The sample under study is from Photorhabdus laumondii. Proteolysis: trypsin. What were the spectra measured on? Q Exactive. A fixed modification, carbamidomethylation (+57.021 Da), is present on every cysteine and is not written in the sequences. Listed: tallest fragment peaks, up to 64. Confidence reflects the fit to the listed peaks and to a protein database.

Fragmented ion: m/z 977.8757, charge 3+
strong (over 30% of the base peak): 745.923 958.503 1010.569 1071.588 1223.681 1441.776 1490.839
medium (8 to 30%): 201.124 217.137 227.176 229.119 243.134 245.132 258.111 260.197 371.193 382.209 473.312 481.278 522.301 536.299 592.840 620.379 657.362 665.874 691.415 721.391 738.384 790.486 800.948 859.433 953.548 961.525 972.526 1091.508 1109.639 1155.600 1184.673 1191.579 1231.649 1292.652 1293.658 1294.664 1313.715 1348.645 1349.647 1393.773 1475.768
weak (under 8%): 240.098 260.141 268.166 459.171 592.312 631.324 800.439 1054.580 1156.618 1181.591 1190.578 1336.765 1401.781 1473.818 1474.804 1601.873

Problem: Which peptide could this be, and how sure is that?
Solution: MKQDKDIVLLEQPGLNVGYVAFNVIK
Conf.: 99%

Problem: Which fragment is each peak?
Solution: 201.124 internal DI-CO | 227.176 internal LL | 229.119 internal DI | 240.098 internal EQ-H2O | 243.134 internal LE | 258.111 internal EQ | 260.141 b2 | 260.197 y2 | 268.166 internal PGL | 371.193 internal LEQ | 382.209 internal PGLN | 473.312 y4 | 481.278 internal PGLNV | 536.299 b9++ | 592.840 b10++ | 620.379 y5 | 631.324 b5 | 657.362 b11++ | 691.415 y6 | 721.391 b12++ | 745.923 y14++ | 790.486 y7 | 859.433 b7 | 953.548 y8 | 958.503 b8 | 961.525 b17++ | 1010.569 y9 | 1071.588 b9 | 1109.639 y10 | 1156.618 b21++ | 1184.673 b10 | 1223.681 y11 | 1313.715 b11 | 1336.765 y12 | 1441.776 b12 | 1473.818 y14-NH3 | 1474.804 y14-NH3 iso1 | 1490.839 y14 | 1601.873 y15-NH3

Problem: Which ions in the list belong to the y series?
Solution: y2, y4, y5, y6, y7, y8, y9, y10, y11, y12 and y14.

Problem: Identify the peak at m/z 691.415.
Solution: The m/z 691.415 peak is y6, meaning the last 6 residues (AFNVIK), charge 1+.